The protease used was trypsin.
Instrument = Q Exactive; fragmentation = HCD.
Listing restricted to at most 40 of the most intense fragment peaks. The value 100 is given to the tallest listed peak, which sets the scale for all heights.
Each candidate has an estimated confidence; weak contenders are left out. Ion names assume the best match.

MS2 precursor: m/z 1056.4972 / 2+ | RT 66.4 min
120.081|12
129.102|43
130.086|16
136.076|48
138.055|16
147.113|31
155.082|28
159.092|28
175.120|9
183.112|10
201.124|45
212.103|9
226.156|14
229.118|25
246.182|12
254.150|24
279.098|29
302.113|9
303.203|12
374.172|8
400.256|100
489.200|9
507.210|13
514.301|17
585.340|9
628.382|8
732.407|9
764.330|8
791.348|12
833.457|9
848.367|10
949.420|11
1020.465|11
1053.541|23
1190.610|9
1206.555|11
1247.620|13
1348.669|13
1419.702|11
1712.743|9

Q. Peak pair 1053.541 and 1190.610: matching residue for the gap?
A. Subtraction gives 137.069, which matches the residue mass of histidine (H) (137.059).

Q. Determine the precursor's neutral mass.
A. Result 2110.980 Da; calc: (m/z − 1.00728) × 2.

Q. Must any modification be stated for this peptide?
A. No reportable modification.

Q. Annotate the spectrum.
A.
ion	m/z
y4	400.256
imm(Y)	136.076
a2	201.124
y1-18	129.102
y1	147.113
internal YD	279.098
internal PG	155.082
imm(W)	159.092
b2	229.118
internal PGV	254.150
y10	1053.541
y5	514.301
y1-17	130.086
b4	507.210
y13	1348.669
y12	1247.620
y2	246.182
imm(F)	120.081
y3	303.203
y14	1419.702
b15-17(2+)	848.367
internal NP	212.103
y7	732.407
internal DW	302.113
y8	833.457
b4-18	489.200
y6	585.340
y11	1190.610
b15	1712.743
b6	764.330
b3-18	374.172

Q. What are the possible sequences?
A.
1. EVYDWATGHGYTFANPGVK, probability 0.99

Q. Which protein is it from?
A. Sulfatase-modifying factor enzyme-like domain-containing protein (TDE_0945, Q73P54), residues 129 to 147.

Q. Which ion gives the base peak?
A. m/z 400.256 = y4; the last 4 residues (PGVK), charge 1+.